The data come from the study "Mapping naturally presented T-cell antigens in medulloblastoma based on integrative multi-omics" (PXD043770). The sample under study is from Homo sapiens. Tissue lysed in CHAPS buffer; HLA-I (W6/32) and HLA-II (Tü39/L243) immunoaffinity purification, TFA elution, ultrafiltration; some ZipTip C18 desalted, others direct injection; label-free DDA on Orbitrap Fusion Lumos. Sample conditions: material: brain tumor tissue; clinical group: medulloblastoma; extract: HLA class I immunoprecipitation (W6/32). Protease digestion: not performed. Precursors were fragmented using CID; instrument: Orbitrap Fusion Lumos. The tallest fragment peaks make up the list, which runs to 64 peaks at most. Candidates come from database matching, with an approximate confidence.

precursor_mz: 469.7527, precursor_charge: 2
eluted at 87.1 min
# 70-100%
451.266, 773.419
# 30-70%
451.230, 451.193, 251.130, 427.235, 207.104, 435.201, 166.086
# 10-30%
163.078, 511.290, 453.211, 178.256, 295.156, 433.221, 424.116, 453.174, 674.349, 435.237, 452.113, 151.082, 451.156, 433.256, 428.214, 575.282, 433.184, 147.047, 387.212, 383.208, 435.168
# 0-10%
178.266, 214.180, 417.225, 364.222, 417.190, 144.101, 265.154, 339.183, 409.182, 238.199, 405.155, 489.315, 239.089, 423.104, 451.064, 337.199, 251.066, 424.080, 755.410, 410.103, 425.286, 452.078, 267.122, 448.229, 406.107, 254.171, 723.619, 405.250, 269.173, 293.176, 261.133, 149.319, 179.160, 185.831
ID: EAVGAFVVF
Conf.: probable
Competing matches: QEVAVFVF (unlikely)
Modifications: none
Monoisotopic mass: 937.4909 Da
Mass error: -0.1 ppm
Share of listed intensity explained: 20%
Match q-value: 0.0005
Protein: Ras-related protein Rab-32 (RAB32, Q13637)
Measured neutral mass: 937.491 Da
Order taken from the database: E1-A5
Interpreted peaks under the best match: y1 +F 166.09 | y2 +V 265.15 | y3 +V 364.22 | y4 +F 511.29 | b5 428.21 | b6 +F 575.28 | b7 +V 674.35 | b8 +V 773.42 | b8-H2O 755.41